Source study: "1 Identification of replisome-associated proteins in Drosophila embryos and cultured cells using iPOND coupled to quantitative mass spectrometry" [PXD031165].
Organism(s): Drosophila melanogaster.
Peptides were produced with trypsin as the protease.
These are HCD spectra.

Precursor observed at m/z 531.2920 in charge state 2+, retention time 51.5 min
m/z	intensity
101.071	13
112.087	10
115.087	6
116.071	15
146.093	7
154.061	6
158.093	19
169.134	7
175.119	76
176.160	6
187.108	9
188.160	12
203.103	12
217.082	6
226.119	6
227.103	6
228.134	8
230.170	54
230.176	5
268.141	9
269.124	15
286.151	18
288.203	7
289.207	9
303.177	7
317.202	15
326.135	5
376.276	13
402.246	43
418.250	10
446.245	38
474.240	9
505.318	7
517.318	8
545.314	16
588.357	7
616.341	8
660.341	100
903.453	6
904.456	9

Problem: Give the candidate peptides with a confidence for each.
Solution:
1. [+229.1629]-SEVDVQR: 0.99

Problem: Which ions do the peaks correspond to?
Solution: 175.119 y(1), 303.177 y(2), 402.246 y(3), 616.341 y(5), 317.202 b(1), 446.245 b(2), 545.314 b(3), 660.341 b(4), 158.093 y(1)-17, 286.151 y(2)-17, 289.207 a(1), 418.250 a(2), 517.318 a(3), 228.134 internal VQ, 101.071 imm Q, 112.087 imm R-17, 230.170 intact tag